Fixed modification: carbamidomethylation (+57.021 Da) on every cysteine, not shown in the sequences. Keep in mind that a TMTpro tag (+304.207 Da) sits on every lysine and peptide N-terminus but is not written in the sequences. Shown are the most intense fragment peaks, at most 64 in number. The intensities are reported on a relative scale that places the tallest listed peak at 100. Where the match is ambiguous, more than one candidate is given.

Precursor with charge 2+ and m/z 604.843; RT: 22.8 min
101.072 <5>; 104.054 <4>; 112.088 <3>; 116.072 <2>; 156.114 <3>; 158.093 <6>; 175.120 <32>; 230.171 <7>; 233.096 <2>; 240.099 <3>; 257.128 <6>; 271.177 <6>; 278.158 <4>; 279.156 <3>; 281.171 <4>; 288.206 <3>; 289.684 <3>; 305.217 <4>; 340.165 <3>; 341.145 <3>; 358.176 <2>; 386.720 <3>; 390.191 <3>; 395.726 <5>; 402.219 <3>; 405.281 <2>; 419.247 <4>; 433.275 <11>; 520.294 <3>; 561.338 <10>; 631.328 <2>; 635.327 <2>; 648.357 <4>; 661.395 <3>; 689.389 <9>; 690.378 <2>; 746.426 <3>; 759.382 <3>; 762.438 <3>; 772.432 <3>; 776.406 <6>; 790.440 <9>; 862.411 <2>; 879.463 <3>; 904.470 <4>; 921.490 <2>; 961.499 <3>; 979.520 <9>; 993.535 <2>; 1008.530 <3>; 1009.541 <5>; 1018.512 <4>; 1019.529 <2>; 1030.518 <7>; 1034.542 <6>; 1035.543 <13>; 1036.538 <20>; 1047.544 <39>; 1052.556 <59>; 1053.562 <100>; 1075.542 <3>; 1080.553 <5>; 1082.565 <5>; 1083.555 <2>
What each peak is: y1 = 175.120; y2 = 288.206; y3 = 419.247; y4 = 520.294; y5 = 648.357; y6 = 776.406; b1 = 433.275; b2 = 561.338; b3 = 689.389; b4 = 790.440; b5 = 921.490; b6 = 1034.542; y1-NH3 = 158.093; y2-NH3 = 271.177; y3-NH3 = 402.219; y5-NH3 = 631.328; y6-NH3 = 759.382; b4-H2O = 772.432; a1 = 405.281; a3 = 661.395; int(QQT-H2O) = 340.165; int(QQT) = 358.176; immonium Q = 101.072; immonium M = 104.054; immonium R-NH3 = 112.088; whole tag = 305.217
ID: QQQTMLR
Chance of being right: 99%
Mods: only the fixed ones
Elemental formula: C44[13C]7H90N14[15N]2O15S
Share of listed intensity explained: 30%
Cleavages seen: 6 of 6
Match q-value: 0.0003
Neutral mass: 1207.671 Da

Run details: Organism: Mus musculus. Sample conditions: material: medial prefrontal cortex. Digested with trypsin. MS/MS acquired on Orbitrap Fusion Lumos.